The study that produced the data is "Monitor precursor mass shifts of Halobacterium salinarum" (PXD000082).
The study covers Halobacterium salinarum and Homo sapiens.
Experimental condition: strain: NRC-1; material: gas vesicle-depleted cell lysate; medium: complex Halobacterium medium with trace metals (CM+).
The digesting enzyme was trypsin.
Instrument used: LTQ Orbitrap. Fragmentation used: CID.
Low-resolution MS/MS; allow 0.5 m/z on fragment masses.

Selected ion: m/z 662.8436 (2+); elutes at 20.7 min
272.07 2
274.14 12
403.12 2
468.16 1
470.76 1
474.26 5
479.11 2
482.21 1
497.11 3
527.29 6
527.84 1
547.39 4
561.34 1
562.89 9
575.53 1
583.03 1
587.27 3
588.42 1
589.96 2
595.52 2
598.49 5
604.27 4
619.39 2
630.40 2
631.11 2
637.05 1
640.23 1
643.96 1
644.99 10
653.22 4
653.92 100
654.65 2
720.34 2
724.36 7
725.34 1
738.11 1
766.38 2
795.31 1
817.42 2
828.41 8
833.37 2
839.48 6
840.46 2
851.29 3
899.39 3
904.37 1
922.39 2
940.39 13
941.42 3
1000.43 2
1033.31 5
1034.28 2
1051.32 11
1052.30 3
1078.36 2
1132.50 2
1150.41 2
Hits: {"EAALTDHLAEVR": 0.99}
Mods: none; Theoretical neutral mass: 1323.6783 Da; Precursor error: -4.2 ppm; Share of listed intensity explained: 71%; From protein: HEAT-PBS family protein (VNG_0782H, Q9HRA8); Organism: Halobacterium salinarum; Order not fixed by the main ion series: A9-E10
Identified fragments:
mz,ion
274.14,y(2)
474.26,y(4)
587.27,y(5)
724.36,y(6)
839.48,y(7)
940.39,y(8)
527.29,y(9)(2+)
562.89,y(10)(2+)
598.49,y(11)(2+)
851.29,b(8)
1051.32,b(10)
1150.41,b(11)
1033.31,b(10)-H2O
653.92,parent-H2O(2+)
588.42,y(5) iso1
725.34,y(6) iso1
840.46,y(7) iso1
941.42,y(8) iso1
1034.28,b(10)-H2O iso1
1052.30,b(10) iso1